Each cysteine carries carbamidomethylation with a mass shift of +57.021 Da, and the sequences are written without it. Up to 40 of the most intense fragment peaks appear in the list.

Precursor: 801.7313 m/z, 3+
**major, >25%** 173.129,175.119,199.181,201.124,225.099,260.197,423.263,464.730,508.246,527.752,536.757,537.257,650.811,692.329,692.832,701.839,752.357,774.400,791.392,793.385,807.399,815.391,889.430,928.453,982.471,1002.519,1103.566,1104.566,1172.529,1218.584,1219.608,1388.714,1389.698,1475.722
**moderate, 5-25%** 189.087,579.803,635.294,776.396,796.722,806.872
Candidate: KSLEDFAHSGIDTIDYSTYLK (confidence 99%)
Theoretical neutral mass: 2402.1642 Da | Mass error: +3.3 ppm | Intensity explained: 70% | Bond coverage: 11 of 20 | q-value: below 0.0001 | Protein match: Prominin-1 (Prom1, O54990) | Protein positions: 618-638 | Neutral mass: 2402.172 Da | Residues the ladder does not order: K1-A7, Y16-T18, L20-K21
Peak annotations: 260.20 = y2 +LK | 423.26 = y3 +Y | 774.40 = y6 +YST | 889.43 = y7 +D | 1002.52 = y8 +I | 1103.57 = y9 +T | 1218.58 = y10 +D | 1388.71 = y12 +GI | 1475.72 = y13 +S | 791.39 = b7 | 928.45 = b8 +H | 464.73 = b8++ | 508.25 = b9++ +S | 536.76 = b10++ +G | 650.81 = b12++ +ID | 815.39 = b15++ +TID | 527.75 = b10-H2O++ | 692.33 = b13-H2O++ | 692.83 = b13-NH3++ | 806.87 = b15-NH3++ | 173.13 = int. SL-CO | 189.09 = int. ST | 201.12 = int. SL | 225.10 = int. HS

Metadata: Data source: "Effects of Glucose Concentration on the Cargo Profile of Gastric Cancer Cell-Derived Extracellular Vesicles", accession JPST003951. The sample was sourced from Mus musculus. Sample details: strain: GAN-KP gastric cancer cells; material: extracellular vesicles from conditioned medium. Protease for the digest: trypsin. MS instrument: Q Exactive.